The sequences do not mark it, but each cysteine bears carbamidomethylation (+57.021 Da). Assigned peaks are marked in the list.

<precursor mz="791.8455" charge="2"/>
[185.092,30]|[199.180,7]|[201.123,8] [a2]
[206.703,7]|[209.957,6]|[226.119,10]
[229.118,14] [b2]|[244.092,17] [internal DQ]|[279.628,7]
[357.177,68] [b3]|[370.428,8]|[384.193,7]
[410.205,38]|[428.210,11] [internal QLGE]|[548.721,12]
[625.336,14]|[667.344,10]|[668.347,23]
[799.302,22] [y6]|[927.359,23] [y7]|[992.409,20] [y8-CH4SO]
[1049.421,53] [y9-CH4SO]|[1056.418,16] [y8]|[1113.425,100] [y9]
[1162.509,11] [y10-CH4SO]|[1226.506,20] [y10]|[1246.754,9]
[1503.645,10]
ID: LDQLGEQCSM(ox)TER, secure
Molecular formula: C61H103N19O26S2
Monoisotopic mass: 1581.6763 Da
Mass error: +0.1 ppm
Backbone bonds with an ion: 6 of 12
Protein match: Ribonuclease R (rnr, A0A509JGU8)
Stretches of unproven order: L1-D2, C8-R13

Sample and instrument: Source organism: Pseudomonas aeruginosa BWHPSA046. Target proteins of the cyclophostin/cyclipostin analog inhibitor probe CyC32yne were captured from a total lysate of Pseudomonas aeruginosa PAO1 by click-chemistry activity-based protein profiling. Probe-treated lysate was compared with a DMSO control lysate by label-free proteomics. Recorded for this sample: strain: PAO1; material: total cell lysate; extract: streptavidin enrichment of desthiobiotin-clicked proteins. Protease: trypsin. Data acquired on Q Exactive Plus. Multiply charged fragments may be listed at their singly charged m/z, since the data were charge-deconvoluted.